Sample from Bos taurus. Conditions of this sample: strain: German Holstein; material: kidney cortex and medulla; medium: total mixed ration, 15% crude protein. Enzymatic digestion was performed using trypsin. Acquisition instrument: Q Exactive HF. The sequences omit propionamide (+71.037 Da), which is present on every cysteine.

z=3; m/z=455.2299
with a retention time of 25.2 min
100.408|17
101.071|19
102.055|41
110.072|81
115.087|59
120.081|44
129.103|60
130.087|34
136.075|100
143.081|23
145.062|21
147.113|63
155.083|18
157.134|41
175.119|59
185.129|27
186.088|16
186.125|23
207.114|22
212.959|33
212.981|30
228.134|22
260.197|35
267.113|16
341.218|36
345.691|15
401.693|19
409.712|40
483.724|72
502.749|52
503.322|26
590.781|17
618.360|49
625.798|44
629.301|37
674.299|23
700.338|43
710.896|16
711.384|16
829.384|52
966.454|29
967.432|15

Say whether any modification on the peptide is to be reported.
No modifications to list.

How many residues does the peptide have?
Length: 11 residues.

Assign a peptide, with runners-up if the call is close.
LANVHEAYYQR
P(correct): 99%

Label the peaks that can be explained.
101.071 is imm(Q), 102.055 is imm(E), 110.072 is imm(H), 136.075 is imm(Y), 157.134 is a2, 175.119 is y1, 185.129 is b2, 483.724 is y7++, 625.798 is y10++, 629.301 is y4, 700.338 is y5, 829.384 is y6, 966.454 is y7